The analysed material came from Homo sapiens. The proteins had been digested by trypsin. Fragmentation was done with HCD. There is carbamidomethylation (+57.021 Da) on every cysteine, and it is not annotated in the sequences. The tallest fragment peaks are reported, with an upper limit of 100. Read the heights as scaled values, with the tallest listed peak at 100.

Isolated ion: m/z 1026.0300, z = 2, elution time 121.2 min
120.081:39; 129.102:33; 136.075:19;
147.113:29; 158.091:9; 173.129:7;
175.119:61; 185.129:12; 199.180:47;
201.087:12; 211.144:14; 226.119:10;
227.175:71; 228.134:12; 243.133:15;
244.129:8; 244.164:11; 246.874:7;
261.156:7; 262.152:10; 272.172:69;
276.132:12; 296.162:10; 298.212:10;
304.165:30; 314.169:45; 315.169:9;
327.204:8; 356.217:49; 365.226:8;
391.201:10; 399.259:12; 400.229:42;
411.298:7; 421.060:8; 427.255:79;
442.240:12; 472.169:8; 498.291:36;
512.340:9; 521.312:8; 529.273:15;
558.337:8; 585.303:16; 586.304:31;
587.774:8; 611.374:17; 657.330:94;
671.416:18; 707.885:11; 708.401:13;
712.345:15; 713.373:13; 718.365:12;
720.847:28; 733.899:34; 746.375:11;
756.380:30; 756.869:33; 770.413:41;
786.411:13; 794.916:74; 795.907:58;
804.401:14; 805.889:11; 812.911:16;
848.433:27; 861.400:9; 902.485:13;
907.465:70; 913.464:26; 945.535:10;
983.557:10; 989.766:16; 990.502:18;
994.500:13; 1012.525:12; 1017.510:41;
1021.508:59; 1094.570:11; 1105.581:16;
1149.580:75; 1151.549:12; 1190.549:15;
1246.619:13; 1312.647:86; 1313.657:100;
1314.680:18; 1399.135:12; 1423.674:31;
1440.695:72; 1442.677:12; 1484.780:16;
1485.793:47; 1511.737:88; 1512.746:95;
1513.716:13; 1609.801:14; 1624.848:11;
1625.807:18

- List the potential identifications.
  #1 LLQ(+0.98)ALAQYQNHLQEQPR | 0.99

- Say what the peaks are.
  imm Y (136.08), y1-NH3 (158.09), y1 (175.12), internal AL (185.13), a2 (199.18), internal Q(+0.98)A (201.09), internal QP (226.12), b2 (227.18), internal LQ(+0.98) (243.13), y2 (272.17), internal LQ(+0.98)A (314.17), b3 (356.22), a4 (399.26), y3 (400.23), b4 (427.26), y4 (529.27), b6 (611.37), y5 (657.33), y11-NH3++ (712.35), y11++ (720.85), y12++ (756.38), y6 (770.41), y13-NH3++ (804.40), y13++ (812.91), y14++ (848.43), b8 (902.49), y7 (907.47), parent-NH3++ (1017.51), y8 (1021.51), y9 (1149.58), y10 (1312.65), y10 iso1 (1313.66), y11-NH3 (1423.67), y11 (1440.70), y12 (1511.74), y12 iso1 (1512.75)